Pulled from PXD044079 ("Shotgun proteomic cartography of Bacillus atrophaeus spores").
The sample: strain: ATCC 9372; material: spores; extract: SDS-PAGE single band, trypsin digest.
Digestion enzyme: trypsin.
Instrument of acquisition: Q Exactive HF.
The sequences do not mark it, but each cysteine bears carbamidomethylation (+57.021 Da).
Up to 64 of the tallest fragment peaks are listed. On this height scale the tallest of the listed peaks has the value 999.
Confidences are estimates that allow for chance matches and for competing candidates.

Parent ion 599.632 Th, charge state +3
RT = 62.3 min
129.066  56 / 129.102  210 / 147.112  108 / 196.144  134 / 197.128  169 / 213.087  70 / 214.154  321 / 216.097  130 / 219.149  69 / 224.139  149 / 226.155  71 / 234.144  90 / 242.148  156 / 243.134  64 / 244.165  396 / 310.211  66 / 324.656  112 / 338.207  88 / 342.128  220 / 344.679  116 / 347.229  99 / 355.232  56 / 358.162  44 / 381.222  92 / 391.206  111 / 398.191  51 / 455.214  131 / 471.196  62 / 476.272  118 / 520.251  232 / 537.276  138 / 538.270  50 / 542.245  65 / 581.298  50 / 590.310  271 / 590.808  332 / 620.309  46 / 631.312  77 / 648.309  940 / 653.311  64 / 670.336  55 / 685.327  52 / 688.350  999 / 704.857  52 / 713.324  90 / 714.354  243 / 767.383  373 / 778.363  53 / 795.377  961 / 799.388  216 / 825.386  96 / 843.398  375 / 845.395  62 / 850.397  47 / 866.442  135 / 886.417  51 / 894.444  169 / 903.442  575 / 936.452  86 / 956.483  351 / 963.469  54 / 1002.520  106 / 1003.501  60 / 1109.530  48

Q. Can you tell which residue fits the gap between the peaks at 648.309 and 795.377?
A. A residue mass of 147.068, that of phenylalanine (F), matches the observed gap of 147.068.

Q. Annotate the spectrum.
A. 147.11 = y1 +K | 234.14 = y2 +S | 347.23 = y3 +L | 476.27 = y4 +E | 688.35 = y6 +PD | 344.68 = y6++ | 903.44 = y8 +SQ | 391.21 = b3 +RAY | 520.25 = b4 +E | 648.31 = b5 +Q | 324.66 = b5++ | 795.38 = b6 +F | 398.19 = b6++ | 894.44 = b7 +V | 1109.53 = b9 +SQ | 129.10 = y1-H2O | 670.34 = y6-H2O | 799.39 = y7-NH3 | 886.42 = y8-NH3 | 963.47 = b8-H2O | 767.38 = a6 | 213.09 = int. PD | 216.10 = int. SQ | 243.13 = int. EL | 342.13 = int. PDE | 358.16 = int. DEL | 455.21 = int. PDEL | 542.25 = int. PDELS

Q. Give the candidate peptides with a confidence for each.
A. RAYEQFVSQPDELSK (very strong, 99%)
Likely co-fragmented peptide: QLIEDAFHPK [z=2] - 242.15 = b2 | 244.17 = y2 | 355.23 = b3 | 381.22 = y3 | 714.35 = y6 | 843.40 = y7 | 956.48 = y8